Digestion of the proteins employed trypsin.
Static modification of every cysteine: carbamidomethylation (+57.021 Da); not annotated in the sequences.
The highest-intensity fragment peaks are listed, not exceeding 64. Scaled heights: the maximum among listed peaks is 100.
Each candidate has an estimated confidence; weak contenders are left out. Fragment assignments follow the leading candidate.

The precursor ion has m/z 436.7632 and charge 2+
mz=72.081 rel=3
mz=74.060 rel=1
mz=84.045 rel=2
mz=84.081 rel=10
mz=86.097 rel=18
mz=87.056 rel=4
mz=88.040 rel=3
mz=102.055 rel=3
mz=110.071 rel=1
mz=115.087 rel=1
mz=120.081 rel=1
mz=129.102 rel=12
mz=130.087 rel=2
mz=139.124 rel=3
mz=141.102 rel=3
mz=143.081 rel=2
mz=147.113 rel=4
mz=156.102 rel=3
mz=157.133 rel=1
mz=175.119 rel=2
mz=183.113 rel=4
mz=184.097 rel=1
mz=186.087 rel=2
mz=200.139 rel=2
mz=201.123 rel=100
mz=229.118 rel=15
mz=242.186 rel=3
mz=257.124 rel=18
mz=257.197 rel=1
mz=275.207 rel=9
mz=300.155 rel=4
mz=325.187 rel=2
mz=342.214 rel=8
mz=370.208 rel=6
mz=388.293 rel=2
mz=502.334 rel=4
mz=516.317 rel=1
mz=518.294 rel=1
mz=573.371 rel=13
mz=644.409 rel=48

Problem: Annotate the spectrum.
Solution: 147.113 = y1 +K, 275.207 = y2 +K, 388.293 = y3 +I, 502.334 = y4 +N, 573.371 = y5 +A, 644.409 = y6 +A, 229.118 = b2 +DI, 300.155 = b3 +A, 129.102 = y1-H2O, 130.087 = y1-NH3, 257.197 = y2-H2O, 88.040 = a1, 201.123 = a2, 115.087 = AA-CO internal, 143.081 = AA internal, 186.087 = AN internal, 242.186 = IK internal, 257.124 = AAN internal, 370.208 = IAAN internal, 84.081 = Imm-K-NH3, 86.097 = Imm-L/I, 87.056 = Imm-N

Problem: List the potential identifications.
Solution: DIAANIKK 99%

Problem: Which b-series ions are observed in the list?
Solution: b2 and b3.

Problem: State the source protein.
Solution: Dynein light chain (DLC, Q94758), residues 37 to 44.

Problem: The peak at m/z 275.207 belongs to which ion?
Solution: The signal at m/z 275.207 corresponds to y2, namely the last 2 residues (KK), charge 1+.

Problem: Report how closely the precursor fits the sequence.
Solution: Using the theoretical m/z of 436.7636, one obtains an error of -1.0 ppm.